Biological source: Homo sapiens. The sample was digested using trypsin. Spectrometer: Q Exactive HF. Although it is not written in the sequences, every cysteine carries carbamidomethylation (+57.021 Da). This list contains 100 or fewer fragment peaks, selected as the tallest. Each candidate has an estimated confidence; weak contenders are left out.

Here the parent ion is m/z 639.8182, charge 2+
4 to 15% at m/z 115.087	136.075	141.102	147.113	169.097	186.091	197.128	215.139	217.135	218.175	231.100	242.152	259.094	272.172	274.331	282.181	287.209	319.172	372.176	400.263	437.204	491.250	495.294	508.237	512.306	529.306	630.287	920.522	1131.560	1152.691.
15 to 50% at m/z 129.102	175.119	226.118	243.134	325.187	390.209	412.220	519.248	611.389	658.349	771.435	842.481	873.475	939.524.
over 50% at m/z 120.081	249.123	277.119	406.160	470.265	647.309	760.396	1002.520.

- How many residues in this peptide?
  It contains 11 residues.

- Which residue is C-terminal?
  R = arginine.

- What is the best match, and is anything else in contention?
  FEEILQEAGSR
Posterior probability: 99%
Other candidates: none

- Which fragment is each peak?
  * 175.119 = y1
* 319.172 = y3
* 390.209 = y4
* 647.309 = y6
* 873.475 = y8
* 1002.520 = y9
* 1131.560 = y10
* 277.119 = b2
* 406.160 = b3
* 519.248 = b4
* 760.396 = b6
* 630.287 = y6-17
* 249.123 = a2
* 491.250 = a4
* 215.139 = EI-28 internal
* 242.152 = LQ internal
* 243.134 = EI internal
* 259.094 = EE internal
* 372.176 = EEI internal
* 120.081 = imm. F

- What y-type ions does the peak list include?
  y1, y3, y4, y6, y8, y9 and y10.

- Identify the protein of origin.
  Anion exchange protein 2 (SLC4A2, P04920), residues 47 to 57.

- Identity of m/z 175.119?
  mz=175.119; ion=y1; description=the last residue (R), charge 1+

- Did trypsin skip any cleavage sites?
  Missed cleavages: none.